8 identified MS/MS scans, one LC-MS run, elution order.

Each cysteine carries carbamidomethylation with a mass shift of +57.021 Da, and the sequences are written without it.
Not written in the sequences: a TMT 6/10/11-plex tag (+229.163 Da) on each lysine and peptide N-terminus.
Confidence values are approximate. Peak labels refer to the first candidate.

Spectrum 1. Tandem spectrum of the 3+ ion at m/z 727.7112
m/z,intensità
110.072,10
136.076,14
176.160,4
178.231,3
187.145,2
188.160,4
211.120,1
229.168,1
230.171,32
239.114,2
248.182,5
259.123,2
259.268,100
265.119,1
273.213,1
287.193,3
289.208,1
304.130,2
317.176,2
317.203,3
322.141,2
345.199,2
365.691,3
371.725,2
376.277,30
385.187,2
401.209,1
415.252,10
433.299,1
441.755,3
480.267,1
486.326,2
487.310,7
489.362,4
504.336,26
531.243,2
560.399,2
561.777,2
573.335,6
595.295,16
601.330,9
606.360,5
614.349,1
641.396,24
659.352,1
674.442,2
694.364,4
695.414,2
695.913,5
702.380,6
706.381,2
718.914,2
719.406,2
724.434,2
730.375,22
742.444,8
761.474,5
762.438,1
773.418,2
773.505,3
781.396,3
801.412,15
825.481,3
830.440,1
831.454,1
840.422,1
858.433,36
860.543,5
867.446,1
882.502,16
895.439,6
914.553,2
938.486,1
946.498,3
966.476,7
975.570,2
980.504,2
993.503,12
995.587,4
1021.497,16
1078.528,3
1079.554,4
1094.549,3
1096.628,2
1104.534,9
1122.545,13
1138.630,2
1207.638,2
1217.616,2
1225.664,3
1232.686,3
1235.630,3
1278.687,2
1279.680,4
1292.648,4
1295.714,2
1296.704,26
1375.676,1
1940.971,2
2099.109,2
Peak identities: 376.28 [y1], 504.34 [y2], 641.40 [y3], 742.44 [y4], 371.73 [y4^2+], 946.50 [y6], 287.19 [b1], 415.25 [b2], 601.33 [b3], 730.38 [b4], 801.41 [b5], 858.43 [b6], 1021.50 [b7], 1122.55 [b8], 1235.63 [b9], 1292.65 [b10], 486.33 [y2-18], 487.31 [y2-17], 724.43 [y4-18], 825.48 [y5-64], 882.50 [y6-64], 995.59 [y7-64], 1096.63 [y8-64], 840.42 [b6-18], 1104.53 [b8-18], 1217.62 [b9-18], 573.34 [a3], 702.38 [a4], 773.42 [a5], 830.44 [a6], 993.50 [a7], 1094.55 [a8], 1207.64 [a9], 706.38 [prec-64^3+], 211.12 [internal TH-28], 239.11 [internal TH], 265.12 [internal YT], 304.13 [internal GYT-18], 322.14 [internal GYT], 110.07 [H immonium], 136.08 [Y immonium], 230.17 [intact tag]
Sequences that fit:
- GQWEAGYTIGM(+15.99)THQK: almost certain, 99%
Mods: oxidation on M11; Theoretical neutral mass: 2180.1090 Da; Matched intensity: 57%; Cleavages seen: 14 of 14; Protein: L-cystine transport system permease protein TcyB (tcyB, P42200); Measured neutral mass: 2180.112 Da

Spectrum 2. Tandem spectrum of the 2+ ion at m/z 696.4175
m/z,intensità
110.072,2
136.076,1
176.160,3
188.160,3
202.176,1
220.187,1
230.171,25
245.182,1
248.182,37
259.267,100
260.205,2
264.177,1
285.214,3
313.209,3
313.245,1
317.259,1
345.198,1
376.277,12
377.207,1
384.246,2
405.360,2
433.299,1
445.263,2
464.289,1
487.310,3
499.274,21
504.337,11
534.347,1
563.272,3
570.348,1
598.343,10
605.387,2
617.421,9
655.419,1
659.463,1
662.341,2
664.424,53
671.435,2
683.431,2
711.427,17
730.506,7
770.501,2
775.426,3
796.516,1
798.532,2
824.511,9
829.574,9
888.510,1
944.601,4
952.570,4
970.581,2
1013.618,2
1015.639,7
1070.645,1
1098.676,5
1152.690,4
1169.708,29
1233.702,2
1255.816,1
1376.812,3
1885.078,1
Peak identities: 376.28 [y1], 504.34 [y2], 617.42 [y3], 730.51 [y4], 829.57 [y5], 944.60 [y6], 1015.64 [y7], 377.21 [b1], 563.27 [b3], 662.34 [b4], 775.43 [b5], 888.51 [b6], 487.31 [y2-17], 464.29 [y6-17^2+], 384.25 [b2-64], 499.27 [b3-64], 598.34 [b4-64], 711.43 [b5-64], 824.51 [b6-64], 952.57 [b7-64], 664.42 [prec-64^2+], 230.17 [intact tag]
Sequences that fit:
- M(+15.99)ADVLIQK: almost certain, 99%
Mods: oxidation on M1; Theoretical neutral mass: 1390.8260 Da; Matched intensity: 48%; Cleavages seen: 7 of 7; Protein: Probable metallo-hydrolase YflN (yflN, O34409); Measured neutral mass: 1390.820 Da

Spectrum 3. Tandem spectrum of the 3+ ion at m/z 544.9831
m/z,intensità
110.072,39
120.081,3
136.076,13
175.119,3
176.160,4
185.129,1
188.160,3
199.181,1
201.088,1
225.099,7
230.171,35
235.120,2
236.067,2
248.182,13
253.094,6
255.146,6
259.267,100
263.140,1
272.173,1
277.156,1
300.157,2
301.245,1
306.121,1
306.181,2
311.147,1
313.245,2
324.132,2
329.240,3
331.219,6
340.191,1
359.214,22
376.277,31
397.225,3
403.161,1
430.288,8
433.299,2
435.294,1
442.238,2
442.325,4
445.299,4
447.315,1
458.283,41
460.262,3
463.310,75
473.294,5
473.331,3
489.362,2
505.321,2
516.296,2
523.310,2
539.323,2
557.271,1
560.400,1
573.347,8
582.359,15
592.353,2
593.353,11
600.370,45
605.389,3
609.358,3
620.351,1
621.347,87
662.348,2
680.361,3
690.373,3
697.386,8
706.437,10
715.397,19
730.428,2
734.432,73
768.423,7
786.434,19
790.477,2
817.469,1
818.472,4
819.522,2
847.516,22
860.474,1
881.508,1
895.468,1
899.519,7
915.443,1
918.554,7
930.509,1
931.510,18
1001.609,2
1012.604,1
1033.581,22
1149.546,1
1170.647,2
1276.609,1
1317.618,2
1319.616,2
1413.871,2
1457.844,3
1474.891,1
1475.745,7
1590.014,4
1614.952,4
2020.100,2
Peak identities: 376.28 [y1], 463.31 [y2], 600.37 [y3], 715.40 [y4], 786.43 [y5], 899.52 [y6], 1012.60 [y7], 359.21 [b1], 458.28 [b2], 621.35 [b3], 734.43 [b4], 847.52 [b5], 918.55 [b6], 1033.58 [b7], 1170.65 [b8], 445.30 [y2-18], 582.36 [y3-18], 697.39 [y4-18], 768.42 [y5-18], 881.51 [y6-18], 331.22 [a1], 430.29 [a2], 593.35 [a3], 706.44 [a4], 819.52 [a5], 185.13 [internal LA], 225.10 [internal HS], 253.09 [internal DH], 263.14 [internal VY], 277.16 [internal YL], 300.16 [internal LAD], 324.13 [internal ADH], 110.07 [H immonium], 136.08 [Y immonium], 230.17 [intact tag]
Sequences that fit:
- EVYLLADHSK: almost certain, 99%
Mods: only the fixed ones; Theoretical neutral mass: 1631.9289 Da; Matched intensity: 70%; Cleavages seen: 9 of 9; Protein: HTH-type transcriptional regulator IolR (iolR, P46337); Measured neutral mass: 1631.927 Da
Looks chimeric with: ETIPFPR (2+, m/z 544.82): 175.12 [y1], 272.17 [y2], 460.26 [b2], 516.30 [y4], 573.35 [b3], 730.43 [y6], 817.47 [b5]

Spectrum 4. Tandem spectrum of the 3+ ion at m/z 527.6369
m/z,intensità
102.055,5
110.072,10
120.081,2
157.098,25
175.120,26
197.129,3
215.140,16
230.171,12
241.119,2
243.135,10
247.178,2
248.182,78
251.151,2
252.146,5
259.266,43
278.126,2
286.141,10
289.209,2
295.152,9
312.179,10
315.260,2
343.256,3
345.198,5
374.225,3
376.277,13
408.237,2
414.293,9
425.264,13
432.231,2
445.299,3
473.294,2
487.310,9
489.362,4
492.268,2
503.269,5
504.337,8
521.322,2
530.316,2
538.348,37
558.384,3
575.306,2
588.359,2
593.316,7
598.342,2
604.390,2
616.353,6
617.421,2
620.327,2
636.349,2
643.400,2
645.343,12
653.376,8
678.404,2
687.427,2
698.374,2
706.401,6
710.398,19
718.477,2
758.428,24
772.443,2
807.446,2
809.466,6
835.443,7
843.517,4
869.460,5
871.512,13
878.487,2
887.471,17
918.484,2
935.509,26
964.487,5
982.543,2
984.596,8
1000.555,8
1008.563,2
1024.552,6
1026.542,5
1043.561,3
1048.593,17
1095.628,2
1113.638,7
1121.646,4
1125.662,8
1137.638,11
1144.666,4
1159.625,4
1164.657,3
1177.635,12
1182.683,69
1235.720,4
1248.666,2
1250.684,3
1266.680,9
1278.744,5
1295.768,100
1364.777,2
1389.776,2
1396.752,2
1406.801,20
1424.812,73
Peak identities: 376.28 [y1], 504.34 [y2], 617.42 [y3], 345.20 [b1], 492.27 [b2], 593.32 [b3], 706.40 [b4], 835.44 [b5], 964.49 [b6], 487.31 [y2-17], 575.31 [b3-18], 678.40 [a4], 807.45 [a5], 102.06 [E immonium], 120.08 [F immonium], 230.17 [intact tag]
Sequences that fit:
- DFTLEELQK: highly likely, 90%
Mods: only the fixed ones; Theoretical neutral mass: 1579.8863 Da; Matched intensity: 9%; Cleavages seen: 8 of 8; Protein: Putative glycerophosphodiester phosphodiesterase YhdW (yhdW, O07592); Measured neutral mass: 1579.889 Da

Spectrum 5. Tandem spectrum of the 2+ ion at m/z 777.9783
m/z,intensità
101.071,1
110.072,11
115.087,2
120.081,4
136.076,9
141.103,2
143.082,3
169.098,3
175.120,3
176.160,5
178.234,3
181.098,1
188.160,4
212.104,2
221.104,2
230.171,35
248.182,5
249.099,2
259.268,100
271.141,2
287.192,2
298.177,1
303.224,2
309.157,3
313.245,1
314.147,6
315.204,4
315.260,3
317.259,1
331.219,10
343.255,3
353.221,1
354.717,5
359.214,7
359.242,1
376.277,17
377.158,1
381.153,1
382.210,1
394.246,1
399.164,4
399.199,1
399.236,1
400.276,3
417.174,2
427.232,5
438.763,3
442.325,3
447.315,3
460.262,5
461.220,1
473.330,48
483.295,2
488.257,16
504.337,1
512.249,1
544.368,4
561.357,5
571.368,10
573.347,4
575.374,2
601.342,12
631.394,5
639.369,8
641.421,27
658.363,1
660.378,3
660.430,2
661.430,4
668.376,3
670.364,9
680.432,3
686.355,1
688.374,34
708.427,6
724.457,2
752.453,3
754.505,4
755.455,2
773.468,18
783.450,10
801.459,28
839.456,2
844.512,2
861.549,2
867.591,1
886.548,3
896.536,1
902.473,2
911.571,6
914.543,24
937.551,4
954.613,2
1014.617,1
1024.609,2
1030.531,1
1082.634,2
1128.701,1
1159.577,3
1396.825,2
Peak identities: 376.28 [y1], 473.33 [y2], 544.37 [y3], 641.42 [y4], 754.51 [y5], 867.59 [y6], 359.21 [b1], 488.26 [b2], 601.34 [b3], 688.37 [b4], 801.46 [b5], 914.54 [b6], 1082.63 [b8], 670.36 [b4-18], 783.45 [b5-18], 896.54 [b6-18], 331.22 [a1], 460.26 [a2], 573.35 [a3], 660.38 [a4], 773.47 [a5], 886.55 [a6], 141.10 [internal PA-28], 169.10 [internal PA], 230.17 [intact tag]
Sequences that fit:
- EELSLLPAPK: almost certain, 99%
Mods: only the fixed ones; Theoretical neutral mass: 1553.9434 Da; Matched intensity: 51%; Cleavages seen: 9 of 9; Protein: Uncharacterized MFS-type transporter YhcA (yhcA, P54585); Measured neutral mass: 1553.942 Da

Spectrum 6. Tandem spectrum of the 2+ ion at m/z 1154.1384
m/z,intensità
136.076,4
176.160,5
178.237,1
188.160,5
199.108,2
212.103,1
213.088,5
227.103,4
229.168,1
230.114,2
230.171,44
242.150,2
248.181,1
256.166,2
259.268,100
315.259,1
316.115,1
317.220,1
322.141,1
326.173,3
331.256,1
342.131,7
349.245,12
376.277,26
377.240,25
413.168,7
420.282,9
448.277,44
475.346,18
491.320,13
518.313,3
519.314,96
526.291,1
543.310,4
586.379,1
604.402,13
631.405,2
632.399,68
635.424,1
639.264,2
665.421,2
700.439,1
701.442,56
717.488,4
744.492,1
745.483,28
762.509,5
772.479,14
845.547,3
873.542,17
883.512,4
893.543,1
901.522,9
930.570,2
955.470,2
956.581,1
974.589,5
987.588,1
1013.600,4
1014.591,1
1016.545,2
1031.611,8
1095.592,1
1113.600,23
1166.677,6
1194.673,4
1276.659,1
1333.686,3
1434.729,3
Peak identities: 376.28 [y1], 475.35 [y2], 701.44 [y4], 772.48 [y5], 901.52 [y6], 1016.55 [y7], 1113.60 [y8], 1276.66 [y9], 1333.69 [y10], 1434.73 [y11], 377.24 [b1], 448.28 [b2], 519.31 [b3], 632.40 [b4], 745.48 [b5], 873.54 [b6], 974.59 [b7], 1031.61 [b8], 1194.67 [b9], 586.38 [y3-18], 883.51 [y6-18], 1095.59 [y8-18], 956.58 [b7-18], 1013.60 [b8-18], 1014.59 [b8-17], 349.25 [a1], 420.28 [a2], 491.32 [a3], 604.40 [a4], 717.49 [a5], 845.55 [a6], 1166.68 [a9], 199.11 [internal PE-28], 212.10 [internal QT-18], 213.09 [internal PD], 227.10 [internal PE], 230.11 [internal QT], 242.15 [internal IQ], 256.17 [internal AAI], 316.12 [internal DEA], 322.14 [internal TGY], 326.17 [internal PEV], 342.13 [internal PDE], 413.17 [internal PDEA], 639.26 [internal PDEAPE], 136.08 [Y immonium], 230.17 [intact tag]
Sequences that fit:
- FAAIIQTGYPDEAPEVK: almost certain, 99%
Mods: only the fixed ones; Theoretical neutral mass: 2306.2564 Da; Matched intensity: 81%; Cleavages seen: 15 of 16; Protein: Putative NAD(P)H nitroreductase YfhC (yfhC, O31571); Measured neutral mass: 2306.262 Da

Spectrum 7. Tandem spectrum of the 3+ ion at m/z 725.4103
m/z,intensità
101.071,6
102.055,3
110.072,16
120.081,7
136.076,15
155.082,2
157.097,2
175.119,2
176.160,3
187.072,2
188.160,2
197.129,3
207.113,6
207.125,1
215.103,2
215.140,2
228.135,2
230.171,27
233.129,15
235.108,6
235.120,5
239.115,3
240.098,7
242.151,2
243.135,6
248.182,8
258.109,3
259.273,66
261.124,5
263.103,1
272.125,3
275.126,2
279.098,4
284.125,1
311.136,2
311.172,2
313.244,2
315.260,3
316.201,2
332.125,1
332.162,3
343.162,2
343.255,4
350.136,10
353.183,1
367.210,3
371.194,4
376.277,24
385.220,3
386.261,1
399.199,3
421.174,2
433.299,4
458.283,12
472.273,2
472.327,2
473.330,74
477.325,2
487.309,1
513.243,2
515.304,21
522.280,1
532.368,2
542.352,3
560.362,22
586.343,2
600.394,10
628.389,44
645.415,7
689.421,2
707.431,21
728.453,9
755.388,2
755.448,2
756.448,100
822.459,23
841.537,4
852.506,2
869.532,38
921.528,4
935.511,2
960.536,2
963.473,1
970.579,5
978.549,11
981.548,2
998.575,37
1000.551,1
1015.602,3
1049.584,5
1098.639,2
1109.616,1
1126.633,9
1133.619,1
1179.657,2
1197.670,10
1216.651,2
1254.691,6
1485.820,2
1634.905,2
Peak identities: 376.28 [y1], 473.33 [y2], 560.36 [y3], 707.43 [y4], 822.46 [y5], 921.53 [y6], 978.55 [y7], 1049.58 [y8], 343.26 [b1], 542.35 [y3-18], 689.42 [y4-18], 960.54 [y7-18], 1179.66 [b9-17], 315.26 [a1], 228.14 [internal AGV], 272.13 [internal GVD], 332.13 [internal DFS-18], 332.16 [internal FSP], 343.16 [internal AGVD], 350.14 [internal DFS], 353.18 [internal QLE-18], 371.19 [internal QLE], 101.07 [Q immonium], 102.06 [E immonium], 120.08 [F immonium], 230.17 [intact tag]
Sequences that fit:
- LNGLQLEQAGVDFSPK: almost certain, 99%
Mods: only the fixed ones; Theoretical neutral mass: 2173.2149 Da; Matched intensity: 32%; Cleavages seen: 9 of 15; Protein: Dihydrolipoyl dehydrogenase (B4122_3004, A0AAP1H8R4); Measured neutral mass: 2173.209 Da

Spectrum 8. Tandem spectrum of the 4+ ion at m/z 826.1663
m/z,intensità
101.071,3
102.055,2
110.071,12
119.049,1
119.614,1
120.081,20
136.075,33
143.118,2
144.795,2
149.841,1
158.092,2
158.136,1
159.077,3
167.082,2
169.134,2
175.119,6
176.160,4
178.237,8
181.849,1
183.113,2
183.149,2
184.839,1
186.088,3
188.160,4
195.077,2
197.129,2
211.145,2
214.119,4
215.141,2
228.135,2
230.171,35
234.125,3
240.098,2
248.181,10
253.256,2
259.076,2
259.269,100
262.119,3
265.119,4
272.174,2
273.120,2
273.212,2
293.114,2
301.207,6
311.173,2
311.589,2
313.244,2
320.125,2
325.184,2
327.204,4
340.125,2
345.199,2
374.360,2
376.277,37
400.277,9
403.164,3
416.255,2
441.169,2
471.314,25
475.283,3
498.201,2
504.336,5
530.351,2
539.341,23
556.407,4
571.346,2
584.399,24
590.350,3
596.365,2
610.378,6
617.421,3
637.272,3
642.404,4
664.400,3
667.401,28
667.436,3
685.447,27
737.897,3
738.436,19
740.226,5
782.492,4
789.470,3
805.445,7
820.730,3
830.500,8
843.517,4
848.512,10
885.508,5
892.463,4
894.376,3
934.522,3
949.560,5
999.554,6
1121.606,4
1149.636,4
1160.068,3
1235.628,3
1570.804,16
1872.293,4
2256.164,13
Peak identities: 376.28 [y1], 539.34 [y2], 610.38 [y3], 667.40 [y4], 738.44 [y5], 885.51 [y6], 999.55 [y7], 301.21 [b1], 400.28 [b2], 471.31 [b3], 584.40 [b4], 685.45 [b5], 848.51 [b6], 949.56 [b7], 1121.61 [b9], 667.44 [b5-18], 830.50 [b6-18], 273.21 [a1], 556.41 [a4], 158.09 [internal QG-28], 159.08 [internal TG], 186.09 [internal QG], 197.13 [internal IT-18], 215.14 [internal IT], 228.14 [internal IN], 234.13 [internal NF-28], 262.12 [internal NF], 265.12 [internal TY], 273.12 [internal SQG], 293.11 [internal YE], 320.13 [internal GDF], 101.07 [Q immonium], 102.06 [E immonium], 120.08 [F immonium], 136.08 [Y immonium], 230.17 [intact tag]
Sequences that fit:
- AVAITYTGDGGASQGDFYEGINFAGAYK: almost certain, 99%
Mods: only the fixed ones; Theoretical neutral mass: 3300.6345 Da; Matched intensity: 54%; Cleavages seen: 15 of 27; Protein: Pyruvate dehydrogenase E1 component subunit alpha (pdhA, P21881); Measured neutral mass: 3300.636 Da

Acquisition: The sample was obtained from Bacillus subtilis PY79. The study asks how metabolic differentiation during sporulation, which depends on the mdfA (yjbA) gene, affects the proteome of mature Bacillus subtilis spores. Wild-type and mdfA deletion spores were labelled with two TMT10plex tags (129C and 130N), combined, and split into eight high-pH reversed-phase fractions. The sample: strain: PY79; material: mature spores; extract: high pH reversed-phase peptide fraction; fraction: 4. The proteins were cleaved with trypsin. Instrument | Orbitrap Fusion.